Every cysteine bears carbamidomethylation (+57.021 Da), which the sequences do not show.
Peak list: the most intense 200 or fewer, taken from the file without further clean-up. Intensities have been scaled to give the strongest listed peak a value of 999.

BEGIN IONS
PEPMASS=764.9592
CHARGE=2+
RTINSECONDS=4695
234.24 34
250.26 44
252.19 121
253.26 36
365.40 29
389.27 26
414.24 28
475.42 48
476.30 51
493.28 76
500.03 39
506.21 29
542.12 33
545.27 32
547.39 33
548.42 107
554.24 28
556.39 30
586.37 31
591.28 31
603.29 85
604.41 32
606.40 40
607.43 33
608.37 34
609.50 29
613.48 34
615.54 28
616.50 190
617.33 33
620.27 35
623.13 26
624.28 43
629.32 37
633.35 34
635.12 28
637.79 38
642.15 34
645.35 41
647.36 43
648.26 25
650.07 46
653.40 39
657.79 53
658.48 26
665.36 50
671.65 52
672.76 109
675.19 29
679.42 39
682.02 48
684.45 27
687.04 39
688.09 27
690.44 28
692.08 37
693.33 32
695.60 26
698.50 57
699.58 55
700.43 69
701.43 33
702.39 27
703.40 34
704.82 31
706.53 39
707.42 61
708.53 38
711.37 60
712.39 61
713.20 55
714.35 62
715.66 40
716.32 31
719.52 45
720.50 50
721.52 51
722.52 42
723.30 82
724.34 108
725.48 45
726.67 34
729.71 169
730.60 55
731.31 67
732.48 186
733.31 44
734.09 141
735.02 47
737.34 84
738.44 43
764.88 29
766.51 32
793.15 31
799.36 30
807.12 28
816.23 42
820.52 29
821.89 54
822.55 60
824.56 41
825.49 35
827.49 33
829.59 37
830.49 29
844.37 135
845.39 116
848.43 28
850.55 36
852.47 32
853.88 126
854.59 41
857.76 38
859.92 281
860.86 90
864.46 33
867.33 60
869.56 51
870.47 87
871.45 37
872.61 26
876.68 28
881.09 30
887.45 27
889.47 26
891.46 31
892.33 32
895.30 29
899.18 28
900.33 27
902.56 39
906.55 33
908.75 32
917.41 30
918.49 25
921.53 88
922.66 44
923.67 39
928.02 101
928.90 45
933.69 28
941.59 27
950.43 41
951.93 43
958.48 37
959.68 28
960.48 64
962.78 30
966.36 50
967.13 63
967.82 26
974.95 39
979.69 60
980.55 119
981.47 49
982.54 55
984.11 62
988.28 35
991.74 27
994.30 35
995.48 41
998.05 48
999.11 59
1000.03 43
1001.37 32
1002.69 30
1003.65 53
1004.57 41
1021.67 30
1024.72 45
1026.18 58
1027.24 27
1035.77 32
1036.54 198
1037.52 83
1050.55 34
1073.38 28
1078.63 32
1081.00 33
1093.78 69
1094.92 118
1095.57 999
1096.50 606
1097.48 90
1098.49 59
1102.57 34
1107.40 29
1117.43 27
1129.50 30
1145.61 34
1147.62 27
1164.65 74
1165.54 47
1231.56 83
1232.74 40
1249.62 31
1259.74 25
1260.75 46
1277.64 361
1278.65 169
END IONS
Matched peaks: 252.19 [y2] | 493.28 [y4] | 608.37 [y5] | 707.42 [y6] | 870.47 [y7] | 1095.57 [y9] | 548.42 [y9++] | 1231.56 [y10] | 616.50 [y10++] | 672.76 [y11++] | 729.71 [y12++] | 822.55 [b7] | 921.53 [b8] | 1036.54 [b9] | 1164.65 [b10] | 1277.64 [b11] | 852.47 [y7-H2O] | 980.55 [y8-H2O] | 1147.62 [b10-NH3] | 1259.74 [b11-H2O] | 871.45 [y7 iso1] | 922.66 [b8 iso1] | 1037.52 [b9 iso1] | 1096.50 [y9 iso1] | 1165.54 [b10 iso1] | 1232.74 [y10 iso1] | 1278.65 [b11 iso1]
Potential peptides:
  AIIK[Label:13C(6)15N(2)]PQYVDQIPK[Label:13C(6)15N(2)] - 99%
Modifications: a heavy SILAC label on K4 and a heavy SILAC label on K13
Share of listed intensity explained: 34%
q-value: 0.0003
Protein's organism: Homo sapiens
Observed mass: 1527.904 Da
Order taken from the database: P5-Q6, P12-K13

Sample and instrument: The sample analysed here came from Homo sapiens. Sample conditions: strain: RPE-1; material: cell lysate; extract: GFP nanotrap immunoprecipitation; silac channels: GFP (light), GFP-SNX3 (medium), GFP-SNX12 (heavy). The digestion used trypsin. Recorded with CID fragmentation (instrument: LTQ Orbitrap Velos). Fragment masses are of low resolution, good to about 0.5 m/z.